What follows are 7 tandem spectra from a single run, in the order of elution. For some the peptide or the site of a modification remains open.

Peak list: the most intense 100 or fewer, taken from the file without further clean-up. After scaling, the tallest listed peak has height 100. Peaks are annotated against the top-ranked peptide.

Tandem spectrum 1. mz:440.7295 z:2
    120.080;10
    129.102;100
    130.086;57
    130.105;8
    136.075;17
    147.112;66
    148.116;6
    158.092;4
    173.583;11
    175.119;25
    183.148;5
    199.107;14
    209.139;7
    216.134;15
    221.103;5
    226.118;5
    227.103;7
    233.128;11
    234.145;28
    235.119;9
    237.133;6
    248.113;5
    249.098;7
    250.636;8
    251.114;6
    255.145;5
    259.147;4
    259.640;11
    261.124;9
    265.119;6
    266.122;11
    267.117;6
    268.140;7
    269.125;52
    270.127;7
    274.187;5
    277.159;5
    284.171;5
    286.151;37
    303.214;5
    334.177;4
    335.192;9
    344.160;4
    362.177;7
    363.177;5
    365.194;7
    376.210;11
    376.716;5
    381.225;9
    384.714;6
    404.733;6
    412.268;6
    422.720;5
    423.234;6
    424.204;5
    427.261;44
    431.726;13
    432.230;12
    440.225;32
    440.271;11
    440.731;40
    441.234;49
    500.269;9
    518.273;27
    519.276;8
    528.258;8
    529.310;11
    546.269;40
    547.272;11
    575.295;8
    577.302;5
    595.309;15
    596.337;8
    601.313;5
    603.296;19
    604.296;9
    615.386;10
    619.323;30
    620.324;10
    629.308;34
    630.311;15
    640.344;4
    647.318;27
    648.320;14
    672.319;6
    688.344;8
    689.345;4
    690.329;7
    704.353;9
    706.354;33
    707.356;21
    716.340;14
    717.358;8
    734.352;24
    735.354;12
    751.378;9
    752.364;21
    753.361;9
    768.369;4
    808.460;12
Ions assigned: 129.102 (y1-H2O); 130.086 (y1-NH3); 130.105 (y1-H2O+i); 136.075 (immonium Y); 147.112 (y1); 148.116 (y1+i); 216.134 (y2-H2O); 233.128 (internal-PY-CO); 234.145 (y2); 261.124 (internal-PY); 265.119 (internal-YT); 268.140 (b2-H2O); 269.125 (b2-NH3); 270.127 (b2-NH3+i); 286.151 (b2); 335.192 (y3); 365.194 (b3-H2O); 376.210 (y6²⁺); 431.726 (prec-H2O²⁺); 432.230 (prec-H2O²⁺+i); 440.731 (prec²⁺); 518.273 (a4); 519.276 (a4+i); 528.258 (b4-H2O); 546.269 (b4); 547.272 (b4+i); 577.302 (y5-H2O); 595.309 (y5); 619.323 (a5); 620.324 (a5+i); 629.308 (b5-H2O); 630.311 (b5-H2O+i); 647.318 (b5); 648.320 (b5+i); 706.354 (a6); 707.356 (a6+i); 716.340 (b6-H2O); 734.352 (b6); 735.354 (b6+i)
ID: ERPYTSK [high, 99%]
Precursor error: -0.7 ppm
Bonds covered: 5 of 6

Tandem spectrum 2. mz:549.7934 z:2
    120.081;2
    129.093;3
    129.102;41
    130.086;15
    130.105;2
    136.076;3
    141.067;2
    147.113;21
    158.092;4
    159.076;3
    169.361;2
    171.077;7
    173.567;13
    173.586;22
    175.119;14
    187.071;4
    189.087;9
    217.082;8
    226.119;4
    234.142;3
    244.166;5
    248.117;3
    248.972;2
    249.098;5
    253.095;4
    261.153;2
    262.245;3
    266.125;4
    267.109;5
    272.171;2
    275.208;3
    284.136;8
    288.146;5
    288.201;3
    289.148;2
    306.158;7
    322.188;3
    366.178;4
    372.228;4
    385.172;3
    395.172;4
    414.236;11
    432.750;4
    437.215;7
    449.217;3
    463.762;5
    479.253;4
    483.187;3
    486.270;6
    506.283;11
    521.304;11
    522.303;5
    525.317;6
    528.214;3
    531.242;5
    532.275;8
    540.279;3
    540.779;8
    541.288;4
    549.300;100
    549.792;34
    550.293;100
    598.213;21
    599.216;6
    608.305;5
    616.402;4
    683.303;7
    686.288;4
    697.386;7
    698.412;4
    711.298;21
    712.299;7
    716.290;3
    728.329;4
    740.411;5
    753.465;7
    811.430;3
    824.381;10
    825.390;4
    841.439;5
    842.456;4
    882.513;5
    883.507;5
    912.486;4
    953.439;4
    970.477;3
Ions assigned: 129.102 (y1-H2O); 130.086 (y1-NH3); 130.105 (y1-H2O+i); 147.113 (y1); 189.087 (a2); 217.082 (b2); 275.208 (y2); 366.178 (internal-HDI); 432.750 (y7-H2O²⁺); 483.187 (b4); 506.283 (y8²⁺); 540.779 (prec-H2O²⁺); 541.288 (prec-NH3²⁺); 549.792 (prec²⁺); 598.213 (b5); 599.216 (b5+i); 616.402 (y5); 683.303 (a6); 711.298 (b6); 712.299 (b6+i); 753.465 (y6); 824.381 (b7); 825.390 (b7+i); 882.513 (y7)
ID: SEEHDILKK [high, 99%]
Precursor error: +0.5 ppm
Bonds covered: 8 of 8

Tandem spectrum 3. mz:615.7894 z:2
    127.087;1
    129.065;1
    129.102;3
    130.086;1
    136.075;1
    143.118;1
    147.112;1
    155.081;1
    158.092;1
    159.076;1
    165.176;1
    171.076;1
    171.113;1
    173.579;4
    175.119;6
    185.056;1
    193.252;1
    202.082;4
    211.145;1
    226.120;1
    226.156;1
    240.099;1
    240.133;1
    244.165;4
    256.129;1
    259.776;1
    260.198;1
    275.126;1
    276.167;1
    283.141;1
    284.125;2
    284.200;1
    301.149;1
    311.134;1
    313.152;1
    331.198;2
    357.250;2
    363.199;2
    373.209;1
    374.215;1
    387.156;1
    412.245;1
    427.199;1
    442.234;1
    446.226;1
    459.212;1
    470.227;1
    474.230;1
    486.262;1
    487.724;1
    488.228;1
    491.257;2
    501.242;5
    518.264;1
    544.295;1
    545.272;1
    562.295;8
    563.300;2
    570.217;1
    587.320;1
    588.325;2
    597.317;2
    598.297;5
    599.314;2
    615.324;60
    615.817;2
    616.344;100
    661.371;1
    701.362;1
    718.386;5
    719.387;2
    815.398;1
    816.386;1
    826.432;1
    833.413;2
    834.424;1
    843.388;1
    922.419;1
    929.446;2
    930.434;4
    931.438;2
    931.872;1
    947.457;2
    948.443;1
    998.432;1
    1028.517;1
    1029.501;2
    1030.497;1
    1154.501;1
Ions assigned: 143.118 (internal-VA-CO); 158.092 (y1-NH3); 171.113 (internal-VA); 175.119 (y1); 185.056 (b2-NH3); 202.082 (b2); 276.167 (y2); 283.141 (b3-H2O); 284.125 (b3-NH3); 301.149 (b3); 311.134 (internal-NVN[Ammonia-loss]); 363.199 (y3); 474.230 (y4-NH3); 491.257 (y4); 545.272 (y5-NH3); 562.295 (y5); 563.300 (y5+i); 570.217 (b6); 661.371 (y6); 701.362 (y7-NH3); 718.386 (y7); 719.387 (y7+i); 815.398 (y8-H2O); 816.386 (y8-NH3); 833.413 (y8); 834.424 (y8+i); 930.434 (y9); 931.438 (y9+i); 1029.501 (y10); 1030.497 (y10+i)
ID: SNVN[Ammonia-loss]DGVAQSTR [medium, 75%]

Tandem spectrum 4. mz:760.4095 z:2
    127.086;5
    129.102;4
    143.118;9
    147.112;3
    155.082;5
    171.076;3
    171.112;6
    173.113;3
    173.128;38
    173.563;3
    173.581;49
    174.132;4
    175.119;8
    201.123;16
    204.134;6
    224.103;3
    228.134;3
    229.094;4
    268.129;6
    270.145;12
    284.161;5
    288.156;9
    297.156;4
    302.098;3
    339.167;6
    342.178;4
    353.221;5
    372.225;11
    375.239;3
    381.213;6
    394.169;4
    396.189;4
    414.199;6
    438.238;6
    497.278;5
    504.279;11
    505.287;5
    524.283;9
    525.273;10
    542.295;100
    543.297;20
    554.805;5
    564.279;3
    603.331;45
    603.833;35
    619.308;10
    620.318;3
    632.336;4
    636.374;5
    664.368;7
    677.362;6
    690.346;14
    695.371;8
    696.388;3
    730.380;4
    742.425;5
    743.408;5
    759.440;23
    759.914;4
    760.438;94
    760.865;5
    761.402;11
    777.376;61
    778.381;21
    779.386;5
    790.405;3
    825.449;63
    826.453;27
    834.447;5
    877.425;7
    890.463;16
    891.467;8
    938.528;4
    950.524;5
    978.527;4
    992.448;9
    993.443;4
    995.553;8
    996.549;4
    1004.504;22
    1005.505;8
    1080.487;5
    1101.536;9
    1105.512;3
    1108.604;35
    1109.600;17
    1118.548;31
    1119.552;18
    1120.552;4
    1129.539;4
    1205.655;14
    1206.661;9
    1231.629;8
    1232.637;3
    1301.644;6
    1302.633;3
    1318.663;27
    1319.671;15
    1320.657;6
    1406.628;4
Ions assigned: 129.102 (y1-H2O); 143.118 (a2); 147.112 (y1); 171.112 (b2); 204.134 (y2); 268.129 (internal-GPP[Oxidation]); 284.161 (internal-P[Oxidation]GL); 297.156 (b4-H2O); 339.167 (internal-P[Oxidation]GPA); 372.225 (y4); 381.213 (internal-PP[Oxidation]GL); 396.189 (internal-P[Oxidation]GPAG); 525.273 (b6); 542.295 (y6); 543.297 (y6+i); 554.805 (y12²⁺); 564.279 (b7-H2O); 603.331 (y13²⁺); 603.833 (y13²⁺+i); 677.362 (b8-H2O); 695.371 (b8); 790.405 (b9-H2O); 825.449 (y9); 826.453 (y9+i); 938.528 (y10); 978.527 (b11); 995.553 (y11); 996.549 (y11+i); 1108.604 (y12); 1109.600 (y12+i); 1205.655 (y13); 1206.661 (y13+i)
ID: GLSGPP[Oxidation]GLP[Oxidation]GIP[Oxidation]GPAGK [medium, 75%]

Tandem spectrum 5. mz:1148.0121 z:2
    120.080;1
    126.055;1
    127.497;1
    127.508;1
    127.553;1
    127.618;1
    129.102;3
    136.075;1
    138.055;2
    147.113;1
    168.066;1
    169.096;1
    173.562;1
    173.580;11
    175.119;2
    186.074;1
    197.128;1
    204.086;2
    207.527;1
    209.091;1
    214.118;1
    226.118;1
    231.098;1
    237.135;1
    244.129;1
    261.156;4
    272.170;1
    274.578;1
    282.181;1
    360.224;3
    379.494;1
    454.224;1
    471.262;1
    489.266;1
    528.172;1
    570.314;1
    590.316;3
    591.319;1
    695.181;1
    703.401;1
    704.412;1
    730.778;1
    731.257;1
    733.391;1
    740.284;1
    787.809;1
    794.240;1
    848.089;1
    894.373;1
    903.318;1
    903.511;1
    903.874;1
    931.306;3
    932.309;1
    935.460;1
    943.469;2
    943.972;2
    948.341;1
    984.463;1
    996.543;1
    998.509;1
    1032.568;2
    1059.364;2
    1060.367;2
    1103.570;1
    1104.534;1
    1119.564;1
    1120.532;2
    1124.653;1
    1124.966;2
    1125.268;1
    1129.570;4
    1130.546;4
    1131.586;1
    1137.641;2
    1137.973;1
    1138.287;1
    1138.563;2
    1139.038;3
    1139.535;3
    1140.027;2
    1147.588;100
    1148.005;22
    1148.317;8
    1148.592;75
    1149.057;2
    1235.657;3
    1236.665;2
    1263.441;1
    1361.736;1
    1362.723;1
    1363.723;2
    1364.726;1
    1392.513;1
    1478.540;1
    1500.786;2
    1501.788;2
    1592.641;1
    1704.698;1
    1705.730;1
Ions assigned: 120.080 (immonium F); 129.102 (y1-H2O); 147.113 (y1); 244.129 (y2-NH3); 261.156 (y2); 360.224 (y3); 471.262 (y4-H2O); 489.266 (y4); 590.316 (y5); 591.319 (y5+i); 703.401 (y6); 740.284 (b15²⁺); 787.809 (b16-H2O²⁺); 903.511 (y8); 903.874 (b18²⁺); 943.469 (y18²⁺); 943.972 (y18²⁺+i); 1235.657 (y11); 1236.665 (y11+i); 1363.723 (y12); 1364.726 (y12+i); 1392.513 (b14); 1500.786 (y13); 1501.788 (y13+i); 1592.641 (b16); 1705.730 (b17)
ID: C[Trioxidation]SGNGGGDVHQGFQSLLTEVNK [medium, 80%]

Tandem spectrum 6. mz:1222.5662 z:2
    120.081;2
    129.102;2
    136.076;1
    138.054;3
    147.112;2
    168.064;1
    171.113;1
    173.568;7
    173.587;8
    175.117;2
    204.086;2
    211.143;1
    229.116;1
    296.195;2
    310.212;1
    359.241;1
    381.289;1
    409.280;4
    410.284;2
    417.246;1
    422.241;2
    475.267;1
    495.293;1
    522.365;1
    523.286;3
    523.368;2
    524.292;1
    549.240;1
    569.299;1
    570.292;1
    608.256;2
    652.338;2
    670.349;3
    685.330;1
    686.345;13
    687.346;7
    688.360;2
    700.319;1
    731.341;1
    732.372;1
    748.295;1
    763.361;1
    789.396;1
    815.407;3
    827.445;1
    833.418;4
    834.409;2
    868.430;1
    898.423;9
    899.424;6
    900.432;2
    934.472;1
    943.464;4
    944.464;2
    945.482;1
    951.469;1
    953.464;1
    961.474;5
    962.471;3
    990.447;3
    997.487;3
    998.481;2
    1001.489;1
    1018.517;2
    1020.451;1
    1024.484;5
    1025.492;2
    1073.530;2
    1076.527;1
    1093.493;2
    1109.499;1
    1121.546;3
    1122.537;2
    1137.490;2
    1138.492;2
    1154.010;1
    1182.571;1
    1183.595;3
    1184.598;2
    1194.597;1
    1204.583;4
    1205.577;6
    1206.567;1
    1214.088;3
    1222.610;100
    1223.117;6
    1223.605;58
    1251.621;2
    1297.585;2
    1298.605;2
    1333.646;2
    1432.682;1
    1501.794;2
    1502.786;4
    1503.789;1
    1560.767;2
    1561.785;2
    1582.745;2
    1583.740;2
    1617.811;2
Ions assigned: 120.081 (immonium F); 175.117 (y1); 359.241 (y3); 686.345 (y6); 687.346 (y6+i); 763.361 (y14²⁺); 898.423 (y8); 899.424 (y8+i); 900.432 (y8+2i); 997.487 (y9); 998.481 (y9+i); 1020.451 (y19²⁺); 1182.571 (y11); 1297.585 (y12); 1582.745 (y15); 1583.740 (y15+i)
ID: SFLGNDDIGN[Deamidated]LDGQVPDPDDLAR [fairly high, 85%] / SFLGN[Deamidated]DDIGNLDGQVPDPDDLAR [very low, 5%]
The peaks do not settle the modification site.
Precursor error: +1.6 ppm
Bonds covered: 10 of 22

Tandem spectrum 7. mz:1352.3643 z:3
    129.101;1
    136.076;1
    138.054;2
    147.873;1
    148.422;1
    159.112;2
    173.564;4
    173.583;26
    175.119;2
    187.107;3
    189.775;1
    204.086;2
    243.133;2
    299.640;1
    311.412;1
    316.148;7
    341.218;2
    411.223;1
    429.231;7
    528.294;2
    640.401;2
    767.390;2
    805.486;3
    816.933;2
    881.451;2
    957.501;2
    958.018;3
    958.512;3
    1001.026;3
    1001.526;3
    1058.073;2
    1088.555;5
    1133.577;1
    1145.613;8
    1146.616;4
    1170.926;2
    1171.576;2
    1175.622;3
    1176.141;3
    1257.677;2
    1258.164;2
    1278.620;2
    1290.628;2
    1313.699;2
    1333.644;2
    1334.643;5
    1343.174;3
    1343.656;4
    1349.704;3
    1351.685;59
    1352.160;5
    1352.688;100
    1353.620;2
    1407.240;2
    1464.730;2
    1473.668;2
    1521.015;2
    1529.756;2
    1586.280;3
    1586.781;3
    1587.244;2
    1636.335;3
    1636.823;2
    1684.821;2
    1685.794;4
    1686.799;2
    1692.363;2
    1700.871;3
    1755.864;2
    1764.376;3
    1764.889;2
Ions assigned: 136.076 (immonium Y); 159.112 (a2); 175.119 (y1); 187.107 (b2); 316.148 (b3); 341.218 (internal-LVQ); 411.223 (b4-H2O); 429.231 (b4); 528.294 (b5); 640.401 (y6-H2O); 767.390 (b7-NH3); 805.486 (y7); 958.018 (y18²⁺); 958.512 (y18²⁺+i); 1058.073 (y20²⁺); 1145.613 (y10); 1146.616 (y10+i); 1176.141 (y22²⁺); 1257.677 (y23²⁺); 1349.704 (y25²⁺); 1407.240 (y26²⁺); 1464.730 (y27²⁺); 1636.335 (y30²⁺); 1755.864 (y32-NH3²⁺); 1764.376 (y32²⁺); 1764.889 (y32²⁺+i)
ID: SVELVQQVDEDDAIYHVISPALSGN[Deamidated]TKPQDFVILASR [very low, 35%] / SVELVQQVDEDDAIYHVISPALSGNTKPQDFVILASR at M+1 [very low, 10%]
Either deamidation, or the instrument picked a heavier isotope.

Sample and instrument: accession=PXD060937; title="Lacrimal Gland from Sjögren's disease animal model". The sample originates from Mus musculus. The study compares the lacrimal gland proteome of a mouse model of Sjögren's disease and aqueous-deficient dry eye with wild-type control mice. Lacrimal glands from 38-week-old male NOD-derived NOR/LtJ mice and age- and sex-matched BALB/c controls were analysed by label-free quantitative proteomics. Lacrimal glands lysed in 8 M urea buffer, sonicated; 200 µg protein digested with trypsin/Lys-C on S-Trap; nanoLC (C18, 120 min gradient) on Orbitrap Fusion, DDA top-20 HCD, label-free quantitation. Experimental condition: material: lacrimal gland; strain: NOR/LtJ (NOD-derived); health: Sjögren's disease model (dry eye); time: 38 weeks of age; extract: urea lysate, S-Trap tryptic digest. Digestion was done with trypsin. The instrument in this experiment was Orbitrap Fusion ETD; ions were fragmented by HCD.